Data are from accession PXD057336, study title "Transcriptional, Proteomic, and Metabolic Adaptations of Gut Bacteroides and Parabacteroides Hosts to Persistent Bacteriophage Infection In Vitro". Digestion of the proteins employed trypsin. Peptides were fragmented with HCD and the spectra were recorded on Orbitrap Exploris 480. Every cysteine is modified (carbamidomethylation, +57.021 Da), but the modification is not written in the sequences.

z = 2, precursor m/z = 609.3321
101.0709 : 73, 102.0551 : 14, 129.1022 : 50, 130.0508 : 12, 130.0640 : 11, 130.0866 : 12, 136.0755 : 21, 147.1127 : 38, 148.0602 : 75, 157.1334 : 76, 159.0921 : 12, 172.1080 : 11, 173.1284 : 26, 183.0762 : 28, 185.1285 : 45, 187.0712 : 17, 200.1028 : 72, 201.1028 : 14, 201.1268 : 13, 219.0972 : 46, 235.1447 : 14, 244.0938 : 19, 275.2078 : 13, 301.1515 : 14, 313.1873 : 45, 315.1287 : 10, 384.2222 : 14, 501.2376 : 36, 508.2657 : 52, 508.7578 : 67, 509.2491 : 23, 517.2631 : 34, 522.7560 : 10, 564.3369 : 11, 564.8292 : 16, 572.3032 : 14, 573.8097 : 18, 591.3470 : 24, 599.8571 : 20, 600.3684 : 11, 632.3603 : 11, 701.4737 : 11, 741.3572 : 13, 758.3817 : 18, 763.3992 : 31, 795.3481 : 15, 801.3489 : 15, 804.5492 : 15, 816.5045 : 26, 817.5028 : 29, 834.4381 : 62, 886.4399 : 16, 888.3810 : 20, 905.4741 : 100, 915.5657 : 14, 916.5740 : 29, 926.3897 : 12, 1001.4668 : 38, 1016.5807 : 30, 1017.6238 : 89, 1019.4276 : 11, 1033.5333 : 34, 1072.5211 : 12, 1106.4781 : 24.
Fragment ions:
* 147.1127 = y1
* 632.3603 = y5
* 763.3992 = y6
* 834.4381 = y7
* 905.4741 = y8
* 1033.5333 = y9
* 573.8097 = y10++
* 185.1285 = b2
* 313.1873 = b3
* 384.2222 = b4
* 129.1022 = y1-H2O
* 130.0866 = y1-NH3
* 508.2657 = y9-H2O++
* 508.7578 = y9-NH3++
* 157.1334 = a2
* 101.0709 = immonium Q
* 102.0551 = immonium E
Peptide: ALQAAMDKIEK (99%)
Chemical formula: C52H92N14O17S; Calculated mass: 1216.6486 Da; Error: +0.9 ppm; Intensity explained: 41%; Bond coverage: 7 of 10; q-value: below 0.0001; Protein: Protein RecA (recA, A0A139KLR0); Protein positions: 23-33; Protein's organism: Bacteroides intestinalis
Further peaks fit a co-eluting peptide: LSKENWGADAE [z=2] - y1 148.0602, y2 219.0972, b5 572.3032, b6 758.3817, b8 886.4399, b9 1001.4668, y10 1106.4781